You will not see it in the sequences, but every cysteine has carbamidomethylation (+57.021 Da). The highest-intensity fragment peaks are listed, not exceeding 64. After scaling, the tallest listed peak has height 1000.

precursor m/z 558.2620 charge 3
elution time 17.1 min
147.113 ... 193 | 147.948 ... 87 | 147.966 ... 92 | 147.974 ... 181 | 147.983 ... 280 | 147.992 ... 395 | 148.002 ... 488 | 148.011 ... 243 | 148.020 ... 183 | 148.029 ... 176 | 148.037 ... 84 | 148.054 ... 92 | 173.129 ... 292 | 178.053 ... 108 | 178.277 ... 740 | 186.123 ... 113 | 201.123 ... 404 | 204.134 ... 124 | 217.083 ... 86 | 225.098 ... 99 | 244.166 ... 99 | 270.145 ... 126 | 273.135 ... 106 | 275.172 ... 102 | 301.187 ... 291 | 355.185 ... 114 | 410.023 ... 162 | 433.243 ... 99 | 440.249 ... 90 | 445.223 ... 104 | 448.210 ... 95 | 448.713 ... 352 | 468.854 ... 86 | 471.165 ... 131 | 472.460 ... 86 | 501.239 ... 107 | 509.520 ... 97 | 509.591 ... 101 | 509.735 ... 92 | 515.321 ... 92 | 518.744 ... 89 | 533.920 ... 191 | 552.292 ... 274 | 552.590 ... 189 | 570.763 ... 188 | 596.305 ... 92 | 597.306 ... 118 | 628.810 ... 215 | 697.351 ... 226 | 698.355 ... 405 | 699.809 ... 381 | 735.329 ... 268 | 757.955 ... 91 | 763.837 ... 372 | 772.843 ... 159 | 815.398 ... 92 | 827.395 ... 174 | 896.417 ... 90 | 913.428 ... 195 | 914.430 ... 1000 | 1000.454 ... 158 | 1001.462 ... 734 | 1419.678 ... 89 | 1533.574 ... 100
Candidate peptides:
  SHMDRERLDEEAGK - fairly high
Modifications: none | Chemical formula: C66H109N23O26S | Monoisotopic mass: 1671.7635 Da | Precursor mass error: +0.4 ppm | Intensity explained: 17% | Bond coverage: 6 of 13 | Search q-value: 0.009 | Residues whose order the peaks leave open: S1-H2, M3-D4, R5-D9
Ions assigned:
147.113 ... 193 [y1] | 147.948 ... 87 [unknown] | 147.966 ... 92 [unknown] | 147.974 ... 181 [unknown] | 147.983 ... 280 [unknown] | 147.992 ... 395 [unknown] | 148.002 ... 488 [unknown] | 148.011 ... 243 [unknown] | 148.020 ... 183 [unknown] | 148.029 ... 176 [unknown] | 148.037 ... 84 [unknown] | 148.054 ... 92 [unknown] | 173.129 ... 292 [unknown] | 178.053 ... 108 [unknown] | 178.277 ... 740 [unknown] | 186.123 ... 113 [y2-H2O] | 201.123 ... 404 [unknown] | 204.134 ... 124 [y2] | 217.083 ... 86 [unknown] | 225.098 ... 99 [b2] | 244.166 ... 99 [unknown] | 270.145 ... 126 [unknown] | 273.135 ... 106 [unknown] | 275.172 ... 102 [y3] | 301.187 ... 291 [unknown] | 355.185 ... 114 [unknown] | 410.023 ... 162 [unknown] | 433.243 ... 99 [unknown] | 440.249 ... 90 [unknown] | 445.223 ... 104 [unknown] | 448.210 ... 95 [unknown] | 448.713 ... 352 [unknown] | 468.854 ... 86 [unknown] | 471.165 ... 131 [b4] | 472.460 ... 86 [unknown] | 501.239 ... 107 [unknown] | 509.520 ... 97 [unknown] | 509.591 ... 101 [unknown] | 509.735 ... 92 [unknown] | 515.321 ... 92 [unknown] | 518.744 ... 89 [unknown] | 533.920 ... 191 [unknown] | 552.292 ... 274 [unknown] | 552.590 ... 189 [parent-NH3^3+] | 570.763 ... 188 [b9^2+] | 596.305 ... 92 [unknown] | 597.306 ... 118 [unknown] | 628.810 ... 215 [unknown] | 697.351 ... 226 [unknown] | 698.355 ... 405 [unknown] | 699.809 ... 381 [b11^2+] | 735.329 ... 268 [b12^2+] | 757.955 ... 91 [unknown] | 763.837 ... 372 [b13^2+] | 772.843 ... 159 [unknown] | 815.398 ... 92 [unknown] | 827.395 ... 174 [unknown] | 896.417 ... 90 [unknown] | 913.428 ... 195 [unknown] | 914.430 ... 1000 [unknown] | 1000.454 ... 158 [unknown] | 1001.462 ... 734 [unknown] | 1419.678 ... 89 [unknown] | 1533.574 ... 100 [unknown]
Probably mixed in: LSSETYSQAK, 2+, precursor 557.27. Ions: b2 201.12, y4 433.24, y5 596.31, y6 697.35, y8 913.43, y9 1000.45

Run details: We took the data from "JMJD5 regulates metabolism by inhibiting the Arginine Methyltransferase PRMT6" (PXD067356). Species in the dataset: Homo sapiens and Mus musculus. Recorded for this sample: genotype: JMJD5 wild type. Proteins were proteolysed with trypsin. These are HCD spectra acquired on Orbitrap Fusion Lumos.